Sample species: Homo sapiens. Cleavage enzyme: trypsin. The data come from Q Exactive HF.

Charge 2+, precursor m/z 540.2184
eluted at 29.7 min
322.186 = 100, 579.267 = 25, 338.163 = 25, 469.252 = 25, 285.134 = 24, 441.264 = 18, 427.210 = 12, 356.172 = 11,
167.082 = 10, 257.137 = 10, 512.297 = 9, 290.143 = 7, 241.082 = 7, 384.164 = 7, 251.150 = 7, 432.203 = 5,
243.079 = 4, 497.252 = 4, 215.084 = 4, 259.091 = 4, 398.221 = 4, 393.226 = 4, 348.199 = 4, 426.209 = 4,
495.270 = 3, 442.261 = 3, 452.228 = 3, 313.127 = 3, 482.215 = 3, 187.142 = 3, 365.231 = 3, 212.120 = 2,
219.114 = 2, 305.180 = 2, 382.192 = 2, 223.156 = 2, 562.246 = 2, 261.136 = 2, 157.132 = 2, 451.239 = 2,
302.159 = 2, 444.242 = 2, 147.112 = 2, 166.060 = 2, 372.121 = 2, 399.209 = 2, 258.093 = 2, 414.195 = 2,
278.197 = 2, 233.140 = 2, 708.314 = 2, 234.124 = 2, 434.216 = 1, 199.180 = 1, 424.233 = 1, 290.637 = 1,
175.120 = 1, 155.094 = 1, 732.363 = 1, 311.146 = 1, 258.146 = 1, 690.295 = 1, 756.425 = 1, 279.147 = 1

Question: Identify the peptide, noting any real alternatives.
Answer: {"(pyro)-QMEEPC(cam)RF": "almost certain, 99%"}

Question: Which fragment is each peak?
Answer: 322.186 is y2 | 482.215 is y3 | 579.267 is y4 | 708.314 is y5 | 243.079 is b2 | 372.121 is b3 | 562.246 is y4-NH3 | 690.295 is y5-H2O | 215.084 is a2

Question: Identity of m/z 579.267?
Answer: The m/z 579.267 peak is y4, meaning the last 4 residues (PCRF), charge 1+.

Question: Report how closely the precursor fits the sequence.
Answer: The m/z calculates to 540.2179, so the error is +1.0 ppm.

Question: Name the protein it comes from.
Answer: Glycodelin (PAEP, P09466), residues 173 to 180.